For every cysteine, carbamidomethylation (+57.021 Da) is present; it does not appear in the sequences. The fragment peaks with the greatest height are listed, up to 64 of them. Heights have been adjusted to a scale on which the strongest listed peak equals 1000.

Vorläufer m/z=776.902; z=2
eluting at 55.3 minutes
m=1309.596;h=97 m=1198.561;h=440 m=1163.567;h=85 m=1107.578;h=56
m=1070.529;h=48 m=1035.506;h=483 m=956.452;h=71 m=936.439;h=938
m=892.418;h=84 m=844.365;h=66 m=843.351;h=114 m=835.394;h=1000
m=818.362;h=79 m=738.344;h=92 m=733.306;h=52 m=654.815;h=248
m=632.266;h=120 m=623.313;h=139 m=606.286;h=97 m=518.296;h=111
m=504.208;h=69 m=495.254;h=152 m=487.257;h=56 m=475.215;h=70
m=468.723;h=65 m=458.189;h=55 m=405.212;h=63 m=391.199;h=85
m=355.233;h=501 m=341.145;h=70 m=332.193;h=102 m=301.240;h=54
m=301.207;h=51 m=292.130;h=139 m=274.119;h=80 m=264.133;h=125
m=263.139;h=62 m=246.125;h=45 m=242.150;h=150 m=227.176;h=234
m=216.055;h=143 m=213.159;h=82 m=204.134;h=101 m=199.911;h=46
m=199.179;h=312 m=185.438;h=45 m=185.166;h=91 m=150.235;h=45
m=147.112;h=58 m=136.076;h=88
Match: LLQYVTPDQYQGK
Probability: 99%
Alternatives: none
Mods: none | Chemical formula: C71H109N17O22 | Calculated monoisotopic mass: 1551.7933 Da | Intensity explained: 81% | Bond coverage: 11 of 12
Marked peaks: 136.08 is Y immonium | 147.11 is y1 | 199.18 is a2 | 204.13 is y2 | 227.18 is b2 | 242.15 is int. LQ | 263.14 is int. YV | 264.13 is int. QY-28 | 292.13 is int. QY | 332.19 is y3 | 341.15 is int. PDQ | 355.23 is b3 | 391.20 is int. QYV | 405.21 is int. LQY | 468.72 is y8^2 | 495.25 is y4 | 504.21 is int. PDQY | 518.30 is b4 | 606.29 is y5-17 | 623.31 is y5 | 632.27 is int. PDQYQ | 654.82 is y11-18^2 | 738.34 is y6 | 818.36 is y7-17 | 835.39 is y7 | 936.44 is y8 | 1035.51 is y9 | 1198.56 is y10 | 1309.60 is y11-17

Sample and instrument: The specimen is from Segatella baroniae B14. Experimental condition: strain: B14; material: cells; medium: M2-B. Peptides were generated by digestion with trypsin. The spectra come from Q Exactive HF, and fragmentation was by HCD.